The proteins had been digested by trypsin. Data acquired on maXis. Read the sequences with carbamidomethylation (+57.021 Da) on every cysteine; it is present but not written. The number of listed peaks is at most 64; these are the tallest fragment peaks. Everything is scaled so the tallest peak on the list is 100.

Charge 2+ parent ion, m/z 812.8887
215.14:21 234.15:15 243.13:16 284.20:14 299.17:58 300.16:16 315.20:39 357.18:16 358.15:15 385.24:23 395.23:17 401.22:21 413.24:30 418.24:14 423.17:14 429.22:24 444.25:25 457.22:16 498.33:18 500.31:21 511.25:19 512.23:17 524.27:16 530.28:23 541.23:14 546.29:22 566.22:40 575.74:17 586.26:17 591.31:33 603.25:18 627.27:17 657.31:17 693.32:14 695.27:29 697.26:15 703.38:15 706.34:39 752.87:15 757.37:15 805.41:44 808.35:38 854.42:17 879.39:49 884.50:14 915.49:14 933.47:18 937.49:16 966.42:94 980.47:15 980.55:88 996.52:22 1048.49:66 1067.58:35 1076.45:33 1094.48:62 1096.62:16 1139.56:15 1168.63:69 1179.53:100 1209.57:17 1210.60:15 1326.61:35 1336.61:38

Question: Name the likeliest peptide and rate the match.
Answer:
1. ANLFMDQVDFEPAK (very high, 99%)

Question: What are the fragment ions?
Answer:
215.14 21 unknown
234.15 15 unknown
243.13 16 unknown
284.20 14 unknown
299.17 58 b3
300.16 16 unknown
315.20 39 y3
357.18 16 unknown
358.15 15 unknown
385.24 23 unknown
395.23 17 unknown
401.22 21 unknown
413.24 30 unknown
418.24 14 unknown
423.17 14 unknown
429.22 24 b4-NH3
444.25 25 y4
457.22 16 unknown
498.33 18 unknown
500.31 21 unknown
511.25 19 unknown
512.23 17 unknown
524.27 16 unknown
530.28 23 unknown
541.23 14 unknown
546.29 22 unknown
566.22 40 unknown
575.74 17 unknown
586.26 17 unknown
591.31 33 y5
603.25 18 unknown
627.27 17 unknown
657.31 17 unknown
693.32 14 unknown
695.27 29 unknown
697.26 15 unknown
703.38 15 unknown
706.34 39 y6
752.87 15 unknown
757.37 15 unknown
805.41 44 y7
808.35 38 unknown
854.42 17 unknown
879.39 49 unknown
884.50 14 unknown
915.49 14 unknown
933.47 18 y8
937.49 16 unknown
966.42 94 unknown
980.47 15 unknown
980.55 88 unknown
996.52 22 unknown
1048.49 66 y9
1067.58 35 unknown
1076.45 33 unknown
1094.48 62 unknown
1096.62 16 unknown
1139.56 15 unknown
1168.63 69 unknown
1179.53 100 y10
1209.57 17 unknown
1210.60 15 unknown
1326.61 35 y11
1336.61 38 unknown

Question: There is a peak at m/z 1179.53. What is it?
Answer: Peak m/z 1179.53 -> y10: the last 10 residues (MDQVDFEPAK), charge 1+.

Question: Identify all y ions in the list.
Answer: y3, y4, y5, y6, y7, y8, y9, y10 and y11.

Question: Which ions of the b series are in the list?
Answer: b3.

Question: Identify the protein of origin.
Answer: Trafficking protein particle complex subunit 13 (AN1_LOCUS11328, A0A654F2Y3), residues 249 to 262 (not unique: other genes encoding it, 3).